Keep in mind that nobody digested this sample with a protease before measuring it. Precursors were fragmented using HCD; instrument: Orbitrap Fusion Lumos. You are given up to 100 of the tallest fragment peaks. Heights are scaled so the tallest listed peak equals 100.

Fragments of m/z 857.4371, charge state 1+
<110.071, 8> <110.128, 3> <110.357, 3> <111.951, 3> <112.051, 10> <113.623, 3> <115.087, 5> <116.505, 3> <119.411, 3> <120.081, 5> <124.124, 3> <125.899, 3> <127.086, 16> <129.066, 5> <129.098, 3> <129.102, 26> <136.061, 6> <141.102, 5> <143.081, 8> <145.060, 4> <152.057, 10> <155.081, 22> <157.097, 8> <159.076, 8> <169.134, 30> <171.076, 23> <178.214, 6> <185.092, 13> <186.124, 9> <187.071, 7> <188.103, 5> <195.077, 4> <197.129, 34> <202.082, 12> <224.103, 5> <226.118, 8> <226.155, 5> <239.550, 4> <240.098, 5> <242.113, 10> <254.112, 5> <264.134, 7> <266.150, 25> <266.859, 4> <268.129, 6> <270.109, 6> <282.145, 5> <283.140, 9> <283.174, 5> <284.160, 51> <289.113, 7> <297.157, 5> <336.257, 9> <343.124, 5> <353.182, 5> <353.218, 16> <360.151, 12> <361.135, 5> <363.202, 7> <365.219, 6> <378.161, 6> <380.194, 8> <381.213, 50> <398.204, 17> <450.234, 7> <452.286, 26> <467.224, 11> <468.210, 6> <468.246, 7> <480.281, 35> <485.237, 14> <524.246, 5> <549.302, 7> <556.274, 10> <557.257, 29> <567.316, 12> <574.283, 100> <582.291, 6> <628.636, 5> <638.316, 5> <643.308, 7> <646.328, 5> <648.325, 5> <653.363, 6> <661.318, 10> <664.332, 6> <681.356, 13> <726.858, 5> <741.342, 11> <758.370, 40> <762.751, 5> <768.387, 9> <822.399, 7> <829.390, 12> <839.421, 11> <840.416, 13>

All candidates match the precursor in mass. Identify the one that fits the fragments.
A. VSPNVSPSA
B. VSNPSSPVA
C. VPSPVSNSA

Selected: C, VPSPVSNSA.

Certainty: 99%
Interpreted peaks:
157.10	internal PS-CO
159.08	y2-H2O+
169.13	a2+
185.09	internal PS
197.13	b2+
202.08	internal SN
264.13	internal PSP-H2O
282.15	internal PSP
284.16	b3+
289.11	internal SNS
353.22	a4+
360.15	y4-H2O+
361.14	y4-NH3+
363.20	b4-H2O+
378.16	y4+
381.21	b4+
398.20	internal PVSN
452.29	a5+
468.25	internal PSPVS
480.28	b5+
485.24	internal PVSNS
549.30	b6-H2O+
556.27	y6-H2O+
557.26	y6-NH3+
567.32	b6+
574.28	y6+
582.29	internal PSPVSN
643.31	y7-H2O+
653.36	a7+
661.32	y7+
664.33	b7-NH3+
681.36	b7+
741.34	y8-NH3+
758.37	y8+
768.39	b8+
839.42	precursor-H2O+
840.42	precursor-NH3+